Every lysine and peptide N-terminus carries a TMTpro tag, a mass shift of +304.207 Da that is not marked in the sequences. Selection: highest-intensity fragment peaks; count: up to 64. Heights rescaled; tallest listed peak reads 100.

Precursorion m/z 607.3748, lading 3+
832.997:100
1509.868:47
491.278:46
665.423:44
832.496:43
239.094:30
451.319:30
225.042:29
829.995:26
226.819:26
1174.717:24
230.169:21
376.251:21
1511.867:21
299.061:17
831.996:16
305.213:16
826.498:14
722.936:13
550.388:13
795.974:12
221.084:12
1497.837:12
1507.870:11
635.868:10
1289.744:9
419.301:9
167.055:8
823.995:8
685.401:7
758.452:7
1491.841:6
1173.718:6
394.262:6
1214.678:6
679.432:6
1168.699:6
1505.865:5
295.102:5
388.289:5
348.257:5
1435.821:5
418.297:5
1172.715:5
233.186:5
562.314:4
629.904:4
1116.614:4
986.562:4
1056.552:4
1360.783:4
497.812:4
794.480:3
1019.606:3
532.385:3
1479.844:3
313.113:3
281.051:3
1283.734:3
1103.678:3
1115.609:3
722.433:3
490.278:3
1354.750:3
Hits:
  AN[Deamidated]AKFEVK (firm)
Theoretical neutral mass: 1819.1025 Da
Share of listed intensity explained: 28%
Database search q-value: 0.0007
Residues whose order the peaks leave open: none
Explained peaks:
305.213  tag ion
348.257  a1
376.251  b1
451.319  y1
491.278  b2
497.812  b4++
550.388  y2
562.314  b3
629.904  y5++
635.868  b6++
665.423  y6++
679.432  y3
685.401  b7++
722.936  y7++
826.498  y4

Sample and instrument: The peptides result from digestion with trypsin. The spectra were recorded on Orbitrap Fusion Lumos.